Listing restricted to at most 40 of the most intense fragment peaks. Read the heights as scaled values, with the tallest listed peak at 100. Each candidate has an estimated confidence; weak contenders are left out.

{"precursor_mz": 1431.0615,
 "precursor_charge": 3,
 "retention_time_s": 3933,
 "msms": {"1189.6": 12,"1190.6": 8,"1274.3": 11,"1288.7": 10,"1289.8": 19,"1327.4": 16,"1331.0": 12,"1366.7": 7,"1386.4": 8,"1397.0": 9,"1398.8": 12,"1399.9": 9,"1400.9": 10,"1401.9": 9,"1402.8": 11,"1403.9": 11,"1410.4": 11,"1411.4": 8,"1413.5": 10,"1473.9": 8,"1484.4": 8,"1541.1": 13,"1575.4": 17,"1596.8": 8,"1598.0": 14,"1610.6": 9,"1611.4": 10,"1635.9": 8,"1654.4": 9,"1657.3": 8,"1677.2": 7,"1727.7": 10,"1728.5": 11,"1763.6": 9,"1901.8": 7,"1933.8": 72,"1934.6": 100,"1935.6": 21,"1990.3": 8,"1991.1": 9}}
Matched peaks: [(1402.8, "y(13)"), (1473.9, "y(14) +A"), (1331.0, "y(25)++"), (1366.7, "y(26)++ +A"), (1541.1, "y(29)++ +DYA"), (1598.0, "y(30)++ +L"), (1654.4, "y(31)++ +L"), (1727.7, "y(32)++ +F"), (1763.6, "y(33)++ +A"), (1933.8, "y(36)++ +PED"), (1990.3, "y(37)++ +L"), (1901.8, "b(36)++"), (1400.9, "b(26)-H2O++"), (1289.8, "y(12) or y(36)+++"), (1403.9, "y(13) M+1")]
Peptide candidates:
1) VIVLPEDAFLLDYAAIAFHGDFGEDVAIVSQ(+0.98)EDAAVWVGK	medium
2) VIVLPEDAFLLDYAAIAFHGDFGEDVAIVSQEDAAVWVGK via the M+1 peak	very low
Measured neutral mass: 4290.163 Da

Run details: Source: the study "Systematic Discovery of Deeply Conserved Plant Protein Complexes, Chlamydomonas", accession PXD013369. The sample was obtained from Chlamydomonas reinhardtii. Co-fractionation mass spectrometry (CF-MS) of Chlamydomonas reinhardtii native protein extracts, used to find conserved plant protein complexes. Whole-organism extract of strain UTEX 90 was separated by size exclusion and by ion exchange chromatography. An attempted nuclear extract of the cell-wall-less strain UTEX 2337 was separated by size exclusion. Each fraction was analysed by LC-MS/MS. Digest: trypsin. Fragmentation by CID. Fragment tolerance: 0.5 m/z.